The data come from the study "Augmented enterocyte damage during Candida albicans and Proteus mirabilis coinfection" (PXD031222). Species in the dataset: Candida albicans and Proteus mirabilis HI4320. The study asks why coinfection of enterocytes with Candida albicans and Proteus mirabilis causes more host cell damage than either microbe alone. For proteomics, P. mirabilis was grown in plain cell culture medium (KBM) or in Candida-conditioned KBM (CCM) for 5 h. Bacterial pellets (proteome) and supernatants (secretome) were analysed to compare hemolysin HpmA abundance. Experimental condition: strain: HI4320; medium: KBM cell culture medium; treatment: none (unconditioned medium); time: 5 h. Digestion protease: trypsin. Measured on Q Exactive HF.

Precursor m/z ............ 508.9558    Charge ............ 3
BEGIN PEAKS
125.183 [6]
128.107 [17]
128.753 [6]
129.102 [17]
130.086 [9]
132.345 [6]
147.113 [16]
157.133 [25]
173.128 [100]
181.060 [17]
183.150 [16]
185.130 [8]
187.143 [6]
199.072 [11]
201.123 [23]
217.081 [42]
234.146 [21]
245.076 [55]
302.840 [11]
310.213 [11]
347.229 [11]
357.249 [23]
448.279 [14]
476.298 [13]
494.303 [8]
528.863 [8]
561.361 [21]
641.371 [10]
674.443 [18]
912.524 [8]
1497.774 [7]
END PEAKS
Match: TVALNNGTLFHPIK
Probability correct: 0.90
Also possible: n/a
Modified residues: none
Calculated monoisotopic mass: 1523.8460 Da
Matched intensity: 40%
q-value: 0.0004
Protein: Small ribosomal subunit protein uS5 (rpsE, B4F1K1)
Organism: Proteus mirabilis
Measured neutral mass: 1523.846 Da
Fragment ions:
  147.11 y1
  357.25 y3
  494.30 y4
  641.37 y5
  912.52 y8
  201.12 b2
  129.10 y1-H2O
  130.09 y1-NH3
  476.30 y4-H2O
  173.13 a2